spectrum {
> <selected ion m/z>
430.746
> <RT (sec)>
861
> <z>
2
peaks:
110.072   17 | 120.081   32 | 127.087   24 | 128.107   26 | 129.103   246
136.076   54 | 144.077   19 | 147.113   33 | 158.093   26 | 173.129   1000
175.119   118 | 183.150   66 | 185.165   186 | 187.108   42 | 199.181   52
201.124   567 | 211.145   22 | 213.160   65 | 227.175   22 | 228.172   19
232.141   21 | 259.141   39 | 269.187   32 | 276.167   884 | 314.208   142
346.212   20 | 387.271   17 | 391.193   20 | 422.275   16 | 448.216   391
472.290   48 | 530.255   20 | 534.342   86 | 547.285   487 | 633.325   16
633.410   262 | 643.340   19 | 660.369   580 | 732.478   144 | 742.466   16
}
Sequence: SLLVGDTR 99%
Modifications: none
Molecular formula: C36H65N11O13
Matched intensity: 78%
Backbone bonds with an ion: 6 of 7
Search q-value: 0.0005
From protein: 40S ribosomal protein S16, putative (PF3D7_0813900, Q8IAX5)
Protein's organism: Plasmodium falciparum
Observed mass: 859.477 Da
Residues whose order the peaks leave open: S1-L2
Labelled peaks:
175.119 y1
276.167 y2
391.193 y3
448.216 y4
547.285 y5
660.369 y6
201.124 b2
314.208 b3
158.093 y1-NH3
259.141 y2-NH3
530.255 y5-NH3
643.340 y6-NH3
173.129 a2
185.165 internal LV-CO
199.181 internal LL-CO
213.160 internal LV
227.175 internal LL

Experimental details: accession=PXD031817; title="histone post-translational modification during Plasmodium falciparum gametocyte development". The sample derives from Plasmodium falciparum 3D7. Saponin-released gametocytes lysed in Triton buffer; histones acid-extracted (0.25 M HCl), TCA-precipitated, separated by SDS-PAGE, three gel slices digested with trypsin, chymotrypsin or elastase; NanoAcquity nanoLC coupled to Q Exactive Plus Orbitrap MS/MS. Experimental condition: strain: 3D7; material: gametocytes; extract: acid-extracted histones, in-gel digest. The digestion used trypsin. MS/MS acquired on Q Exactive Plus.